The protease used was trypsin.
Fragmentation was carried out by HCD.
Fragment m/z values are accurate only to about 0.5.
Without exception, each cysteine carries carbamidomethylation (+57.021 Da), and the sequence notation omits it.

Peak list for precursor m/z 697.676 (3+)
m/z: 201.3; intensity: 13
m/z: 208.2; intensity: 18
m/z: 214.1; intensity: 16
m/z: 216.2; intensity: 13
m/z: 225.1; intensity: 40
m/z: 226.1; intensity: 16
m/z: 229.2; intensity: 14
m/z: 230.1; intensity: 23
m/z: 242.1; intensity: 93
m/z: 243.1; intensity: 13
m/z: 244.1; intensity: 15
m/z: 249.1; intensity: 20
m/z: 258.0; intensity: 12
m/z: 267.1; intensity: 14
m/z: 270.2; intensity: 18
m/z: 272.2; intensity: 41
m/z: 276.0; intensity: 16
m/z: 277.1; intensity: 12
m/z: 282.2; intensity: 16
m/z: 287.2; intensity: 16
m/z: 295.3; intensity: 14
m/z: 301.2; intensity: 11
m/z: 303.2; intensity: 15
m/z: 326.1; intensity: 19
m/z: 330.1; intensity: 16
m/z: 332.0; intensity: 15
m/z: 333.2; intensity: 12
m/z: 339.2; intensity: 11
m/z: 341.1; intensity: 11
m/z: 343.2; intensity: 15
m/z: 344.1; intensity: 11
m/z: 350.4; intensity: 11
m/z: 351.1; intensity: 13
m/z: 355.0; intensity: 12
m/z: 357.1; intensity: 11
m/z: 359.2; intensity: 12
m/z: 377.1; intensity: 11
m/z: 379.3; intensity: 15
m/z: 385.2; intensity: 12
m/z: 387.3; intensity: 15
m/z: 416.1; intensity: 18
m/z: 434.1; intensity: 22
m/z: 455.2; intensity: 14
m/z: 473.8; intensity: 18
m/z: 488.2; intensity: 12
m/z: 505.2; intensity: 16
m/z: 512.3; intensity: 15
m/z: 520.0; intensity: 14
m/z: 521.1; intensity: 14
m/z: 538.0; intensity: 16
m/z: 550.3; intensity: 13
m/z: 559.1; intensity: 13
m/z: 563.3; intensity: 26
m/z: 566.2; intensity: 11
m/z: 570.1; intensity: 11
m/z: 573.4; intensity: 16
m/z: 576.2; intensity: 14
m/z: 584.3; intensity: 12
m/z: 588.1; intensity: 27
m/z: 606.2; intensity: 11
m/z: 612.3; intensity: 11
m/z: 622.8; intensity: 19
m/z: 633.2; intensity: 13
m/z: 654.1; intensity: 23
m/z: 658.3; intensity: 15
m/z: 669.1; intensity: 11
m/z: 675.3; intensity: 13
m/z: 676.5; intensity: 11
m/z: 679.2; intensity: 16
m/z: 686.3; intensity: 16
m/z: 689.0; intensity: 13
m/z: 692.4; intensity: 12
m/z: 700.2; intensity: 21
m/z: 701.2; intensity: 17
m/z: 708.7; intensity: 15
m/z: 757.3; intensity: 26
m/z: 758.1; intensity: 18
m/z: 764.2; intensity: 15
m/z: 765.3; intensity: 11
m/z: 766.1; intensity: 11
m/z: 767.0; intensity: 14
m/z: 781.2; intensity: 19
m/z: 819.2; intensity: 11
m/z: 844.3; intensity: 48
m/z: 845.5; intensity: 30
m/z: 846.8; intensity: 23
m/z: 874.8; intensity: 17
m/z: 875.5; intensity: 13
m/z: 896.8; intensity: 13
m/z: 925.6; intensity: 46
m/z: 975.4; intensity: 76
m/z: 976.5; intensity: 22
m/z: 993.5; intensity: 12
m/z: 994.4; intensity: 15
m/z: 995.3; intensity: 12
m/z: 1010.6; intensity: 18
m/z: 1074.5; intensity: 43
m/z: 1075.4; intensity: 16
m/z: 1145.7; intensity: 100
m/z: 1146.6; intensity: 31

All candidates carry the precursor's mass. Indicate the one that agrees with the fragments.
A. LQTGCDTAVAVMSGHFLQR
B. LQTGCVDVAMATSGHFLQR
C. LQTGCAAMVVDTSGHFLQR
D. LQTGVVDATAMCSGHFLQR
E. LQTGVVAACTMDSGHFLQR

LQTGCDTAVAVMSGHFLQR, labeled A. Matching b and y ions: 27 for A, 19 for B, 18 for C, 17 for D and 18 for E.

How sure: 99%
Fragment ions: [(1145.7, "y10"), (242.1, "b2"), (975.4, "y8"), (844.3, "y7"), (925.6, "y17 2+"), (1074.5, "y9"), (225.1, "b2-NH3"), (1146.6, "y10 isotope"), (845.5, "y7 isotope"), (563.3, "y4"), (757.3, "y6"), (976.5, "y8 isotope"), (622.8, "y11 2+"), (326.1, "b3-NH3"), (473.8, "b9 2+"), (874.8, "y16 2+"), (214.1, "a2"), (1075.4, "y9 isotope"), (573.4, "y10 2+"), (538.0, "y9 2+"), (658.3, "y12 2+"), (343.2, "b3"), (303.2, "y2"), (675.3, "b6")]